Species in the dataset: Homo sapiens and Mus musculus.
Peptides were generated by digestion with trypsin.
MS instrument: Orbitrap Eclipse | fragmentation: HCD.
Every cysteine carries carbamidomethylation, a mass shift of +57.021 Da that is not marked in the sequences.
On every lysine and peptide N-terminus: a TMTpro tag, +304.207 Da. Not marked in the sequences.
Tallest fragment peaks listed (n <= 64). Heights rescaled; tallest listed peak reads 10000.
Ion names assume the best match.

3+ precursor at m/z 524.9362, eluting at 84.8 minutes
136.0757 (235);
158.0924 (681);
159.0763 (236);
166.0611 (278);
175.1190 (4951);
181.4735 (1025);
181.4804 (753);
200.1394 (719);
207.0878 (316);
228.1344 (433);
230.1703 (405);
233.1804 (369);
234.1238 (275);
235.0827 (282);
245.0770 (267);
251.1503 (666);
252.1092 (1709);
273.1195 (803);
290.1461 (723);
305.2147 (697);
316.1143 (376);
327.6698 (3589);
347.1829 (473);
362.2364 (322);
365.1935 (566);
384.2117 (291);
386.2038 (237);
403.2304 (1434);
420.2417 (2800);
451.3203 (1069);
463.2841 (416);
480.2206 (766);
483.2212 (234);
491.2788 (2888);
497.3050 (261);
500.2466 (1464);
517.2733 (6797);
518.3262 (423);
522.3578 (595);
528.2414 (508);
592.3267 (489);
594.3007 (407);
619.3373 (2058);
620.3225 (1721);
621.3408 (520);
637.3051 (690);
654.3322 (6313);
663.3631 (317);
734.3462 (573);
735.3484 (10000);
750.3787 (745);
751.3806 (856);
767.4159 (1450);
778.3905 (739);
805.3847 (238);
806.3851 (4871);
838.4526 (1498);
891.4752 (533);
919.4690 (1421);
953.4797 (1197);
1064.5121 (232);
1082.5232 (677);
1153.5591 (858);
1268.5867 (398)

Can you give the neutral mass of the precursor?
1571.787 Da. Working: subtract the proton mass 1.00728 from the m/z, then multiply by 3.

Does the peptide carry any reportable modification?
No.

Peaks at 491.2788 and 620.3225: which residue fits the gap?
For a gap of 129.0437, the match is glutamate (E), with residue mass 129.0426.

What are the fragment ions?
158.0924 is y(1)-NH3, 175.1190 is y(1), 200.1394 is int NL-CO, 228.1344 is int NL, 245.0770 is int ED, 251.1503 is int LH, 252.1092 is int HN, 273.1195 is y(2)-NH3, 290.1461 is y(2), 305.2147 is cleaved tag, 316.1143 is int AED, 327.6698 is y(5) 2+, 365.1935 is int LHN, 384.2117 is y(6) 2+, 386.2038 is y(3)-NH3, 403.2304 is y(3), 420.2417 is b(1), 463.2841 is a(2), 480.2206 is int HNLD, 491.2788 is b(2), 500.2466 is y(4)-NH3, 517.2733 is y(4), 592.3267 is a(3), 620.3225 is b(3), 637.3051 is y(5)-NH3, 654.3322 is y(5), 735.3484 is b(4), 767.4159 is y(6), 778.3905 is a(5), 806.3851 is b(5), 838.4526 is y(7), 891.4752 is a(6), 919.4690 is b(6), 953.4797 is y(8), 1064.5121 is y(9)-H2O, 1082.5232 is y(9), 1153.5591 is y(10)

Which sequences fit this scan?
  DAEDALHNLDR 0.99

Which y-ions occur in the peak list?
y1, y2, y3, y4, y5, y6, y7, y8, y9 and y10.